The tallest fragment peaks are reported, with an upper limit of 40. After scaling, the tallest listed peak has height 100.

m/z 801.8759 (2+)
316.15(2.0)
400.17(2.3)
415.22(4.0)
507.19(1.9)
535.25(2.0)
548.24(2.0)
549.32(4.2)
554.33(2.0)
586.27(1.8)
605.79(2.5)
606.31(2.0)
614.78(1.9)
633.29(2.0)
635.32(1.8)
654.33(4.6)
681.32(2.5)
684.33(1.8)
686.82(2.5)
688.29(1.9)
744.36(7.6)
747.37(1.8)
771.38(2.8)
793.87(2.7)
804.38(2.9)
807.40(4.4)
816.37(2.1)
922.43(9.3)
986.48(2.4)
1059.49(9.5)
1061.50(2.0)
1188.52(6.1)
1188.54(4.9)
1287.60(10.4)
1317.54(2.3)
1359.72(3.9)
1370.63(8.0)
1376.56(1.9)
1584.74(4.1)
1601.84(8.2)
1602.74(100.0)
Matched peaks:
| m/z | ion |
|---|---|
| 316.15 | b3+ |
| 415.22 | b4+ |
| 549.32 | y4+ |
| 586.27 | y9-NH3++ |
| 681.32 | b6+ |
| 744.36 | y12++ |
| 807.40 | y6+ |
| 922.43 | y7+ |
| 1059.49 | y8+ |
| 1188.54 | y9+ |
| 1287.60 | y10+ |
| 1602.74 | prec+ |
Sequence: DSLVEHDEEFVQR [99%]
PTMs: none; Chemical formula: C68H103N19O26; Explained intensity: 66%; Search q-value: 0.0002; Protein match: Protein prune homolog 2 (PRUNE2, Q8WUY3); Residues: 561-573; Protein's organism: Homo sapiens; Observed mass: 1601.737 Da; Stretches of unproven order: S2-L3, F10-R13

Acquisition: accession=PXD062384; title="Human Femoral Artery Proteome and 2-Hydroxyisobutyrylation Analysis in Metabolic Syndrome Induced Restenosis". Origin (species): Homo sapiens. Cleaved with trypsin. Spectra from timsTOF Pro. Fragment m/z values are singly charged equivalents where a charge could be assigned, and as recorded otherwise.